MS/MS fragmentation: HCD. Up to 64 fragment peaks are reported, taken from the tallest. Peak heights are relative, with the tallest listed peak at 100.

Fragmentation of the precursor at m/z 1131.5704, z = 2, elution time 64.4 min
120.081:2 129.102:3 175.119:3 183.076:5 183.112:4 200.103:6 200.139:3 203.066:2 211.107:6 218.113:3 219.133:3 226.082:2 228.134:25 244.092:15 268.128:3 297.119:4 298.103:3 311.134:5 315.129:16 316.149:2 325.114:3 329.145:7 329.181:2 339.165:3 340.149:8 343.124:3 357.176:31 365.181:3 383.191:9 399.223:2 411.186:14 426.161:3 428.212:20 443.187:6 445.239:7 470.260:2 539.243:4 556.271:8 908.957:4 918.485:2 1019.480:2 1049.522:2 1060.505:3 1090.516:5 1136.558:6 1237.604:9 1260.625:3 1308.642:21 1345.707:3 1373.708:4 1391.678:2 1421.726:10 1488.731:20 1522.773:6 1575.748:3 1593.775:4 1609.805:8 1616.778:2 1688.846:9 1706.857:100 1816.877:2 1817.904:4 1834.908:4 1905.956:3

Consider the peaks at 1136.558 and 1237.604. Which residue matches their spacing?
The step is 101.046; threonine (T) has residue mass 101.048 and matches it.

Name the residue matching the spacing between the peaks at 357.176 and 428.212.
The gap amounts to 71.036; the matching residue is alanine (A) at residue mass 71.037.

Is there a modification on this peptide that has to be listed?
Modifications to report: none.

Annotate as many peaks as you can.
[(1706.857, "y(16)"), (357.176, "b(3)"), (228.134, "b(2)"), (1308.642, "y(12)"), (428.212, "b(4)"), (315.129, "int. NEA"), (244.092, "int. NE"), (411.186, "b(4)-NH3"), (1421.726, "y(13)"), (1688.846, "y(16)-H2O"), (1237.604, "y(11)"), (340.149, "b(3)-NH3"), (1609.805, "y(15)"), (556.271, "b(5)"), (329.145, "int. EAQ"), (200.103, "int. AQ"), (211.107, "b(2)-NH3"), (1136.558, "y(10)"), (443.187, "int. NEAQ"), (1522.773, "y(14)"), (311.134, "int. EAQ-H2O"), (1834.908, "y(17)"), (297.119, "int. NEA-H2O"), (908.957, "y(17)-H2O 2+"), (539.243, "b(5)-NH3"), (1817.904, "y(17)-NH3"), (1905.956, "y(18)"), (339.165, "b(3)-H2O"), (200.139, "a(2)"), (219.133, "y(2)"), (316.149, "y(3)-H2O"), (226.082, "int. NE-H2O"), (399.223, "int. PSTI"), (203.066, "int. DS"), (329.181, "a(3)"), (1049.522, "y(9)"), (470.260, "int. PSTIA"), (918.485, "y(8)")]

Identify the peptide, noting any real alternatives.
LNEAQPSTIATSMRDSLIDSL, confident

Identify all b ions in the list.
b2, b3, b4 and b5.

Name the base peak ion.
The ion y(16) gives the peak at m/z 1706.857; it corresponds to the last 16 residues (PSTIATSMRDSLIDSL), charge 1+.

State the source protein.
Eukaryotic translation initiation factor 6 (EIF6, P56537), residues 224 to 244.

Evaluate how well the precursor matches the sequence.
The m/z should be 1131.5677 in theory, so the error is +2.4 ppm.